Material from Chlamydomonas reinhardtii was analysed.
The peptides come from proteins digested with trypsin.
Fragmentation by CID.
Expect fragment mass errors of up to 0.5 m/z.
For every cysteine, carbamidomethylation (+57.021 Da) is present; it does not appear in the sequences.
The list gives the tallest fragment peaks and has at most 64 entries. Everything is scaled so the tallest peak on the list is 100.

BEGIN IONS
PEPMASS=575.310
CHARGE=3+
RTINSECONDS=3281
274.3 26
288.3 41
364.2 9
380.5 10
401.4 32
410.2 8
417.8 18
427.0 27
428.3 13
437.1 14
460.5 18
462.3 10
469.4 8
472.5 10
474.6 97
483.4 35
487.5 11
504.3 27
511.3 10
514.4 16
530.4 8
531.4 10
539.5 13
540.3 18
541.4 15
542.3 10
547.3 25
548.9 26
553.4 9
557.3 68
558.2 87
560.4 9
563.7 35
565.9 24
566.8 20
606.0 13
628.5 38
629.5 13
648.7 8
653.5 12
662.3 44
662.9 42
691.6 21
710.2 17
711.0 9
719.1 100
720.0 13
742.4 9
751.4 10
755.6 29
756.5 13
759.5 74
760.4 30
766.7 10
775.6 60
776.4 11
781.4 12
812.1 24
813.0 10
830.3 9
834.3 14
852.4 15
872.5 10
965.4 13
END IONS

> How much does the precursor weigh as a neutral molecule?
The m/z less the proton mass (1.00728), all multiplied by 3, is 1722.908 Da.

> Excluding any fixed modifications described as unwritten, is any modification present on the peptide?
No.

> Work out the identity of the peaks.
- y2 +LR, 288.3
- y3 +L, 401.4
- y4 +L, 514.4
- y5 +N, 628.5
- y6 +M, 759.5
- y6(2+), 380.5
- y7 +L, 872.5
- y8(2+) +T, 487.5
- b7, 751.4
- b8 +T, 852.4
- b8(2+), 427.0
- b9 +L, 965.4
- b9(2+), 483.4
- b10(2+) +M, 548.9
- b11(2+) +N, 606.0
- b12(2+) +L, 662.3
- b13(2+) +L, 719.1
- b14(2+) +L, 775.6
- y7(2+) or b4, 437.1
- y5 iso1, 629.5
- y6 iso1, 760.4

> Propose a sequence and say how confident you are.
HDAIGQETLMNLLLR, 99%

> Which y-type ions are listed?
y2, y3, y4, y5, y6, y7 and y8.

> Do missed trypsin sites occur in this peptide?
Zero missed sites.

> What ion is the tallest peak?
Ion: b13(2+). m/z: 719.1. Corresponds to the first 13 residues (HDAIGQETLMNLL), charge 2+.

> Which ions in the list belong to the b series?
b7, b8, b9, b10, b11, b12, b13 and b14.